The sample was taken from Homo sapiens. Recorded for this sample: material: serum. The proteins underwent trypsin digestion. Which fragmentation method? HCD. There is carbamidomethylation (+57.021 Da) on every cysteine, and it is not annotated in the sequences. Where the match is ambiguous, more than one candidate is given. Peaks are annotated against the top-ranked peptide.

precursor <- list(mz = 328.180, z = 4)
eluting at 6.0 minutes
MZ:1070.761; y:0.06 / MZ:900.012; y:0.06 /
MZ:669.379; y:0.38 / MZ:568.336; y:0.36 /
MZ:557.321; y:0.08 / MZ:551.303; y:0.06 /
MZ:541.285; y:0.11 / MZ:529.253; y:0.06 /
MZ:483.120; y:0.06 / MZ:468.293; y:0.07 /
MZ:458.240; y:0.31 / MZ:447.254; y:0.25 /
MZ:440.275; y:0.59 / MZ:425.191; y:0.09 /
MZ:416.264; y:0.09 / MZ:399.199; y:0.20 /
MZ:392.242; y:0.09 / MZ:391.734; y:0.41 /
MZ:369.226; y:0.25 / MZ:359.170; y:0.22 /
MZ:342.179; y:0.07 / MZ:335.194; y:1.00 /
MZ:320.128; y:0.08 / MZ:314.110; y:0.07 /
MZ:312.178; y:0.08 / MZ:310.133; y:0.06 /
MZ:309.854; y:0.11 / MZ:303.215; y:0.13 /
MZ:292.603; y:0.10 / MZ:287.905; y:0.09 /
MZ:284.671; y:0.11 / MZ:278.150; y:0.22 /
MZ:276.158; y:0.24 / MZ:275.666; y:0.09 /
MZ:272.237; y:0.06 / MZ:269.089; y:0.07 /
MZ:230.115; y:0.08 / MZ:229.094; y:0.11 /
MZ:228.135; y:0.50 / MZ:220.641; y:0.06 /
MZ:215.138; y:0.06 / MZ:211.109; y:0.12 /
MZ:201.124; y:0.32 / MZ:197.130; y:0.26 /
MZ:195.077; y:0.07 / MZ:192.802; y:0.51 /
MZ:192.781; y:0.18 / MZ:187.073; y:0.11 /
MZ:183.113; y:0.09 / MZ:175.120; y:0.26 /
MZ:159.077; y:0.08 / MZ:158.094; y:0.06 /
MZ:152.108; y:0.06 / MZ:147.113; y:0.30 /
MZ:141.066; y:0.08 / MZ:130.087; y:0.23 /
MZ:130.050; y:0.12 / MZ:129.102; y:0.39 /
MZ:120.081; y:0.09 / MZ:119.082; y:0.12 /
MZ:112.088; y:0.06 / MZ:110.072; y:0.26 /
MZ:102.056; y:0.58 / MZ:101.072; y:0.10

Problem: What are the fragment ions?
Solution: 101.072 is imm(Q) | 102.056 is imm(E) | 110.072 is imm(H) | 112.088 is imm(R-NH3) | 129.102 is y1-H2O | 130.087 is y1-NH3 | 147.113 is y1 | 159.077 is int. GE-CO | 187.073 is int. GE | 197.130 is int. IT-H2O | 211.109 is b2-NH3 | 215.138 is int. IT | 220.641 is y3++ | 228.135 is b2 | 229.094 is int. NN | 230.115 is int. TQ | 276.158 is y4-NH3++ | 284.671 is y4++ | 303.215 is y2 | 335.194 is y5++ | 342.179 is b3 | 391.734 is y6++ | 399.199 is b4 | 440.275 is y3 | 447.254 is y7-H2O++ | 551.303 is y4-NH3 | 568.336 is y4 | 669.379 is y5

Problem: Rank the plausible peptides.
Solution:
1. LNNGEITQHRK, 0.99

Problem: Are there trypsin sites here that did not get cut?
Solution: Cleavage did not occur after R10; the total is 1.

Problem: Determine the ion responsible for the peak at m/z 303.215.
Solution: Ion: y2. m/z: 303.215. Corresponds to the last 2 residues (RK), charge 1+.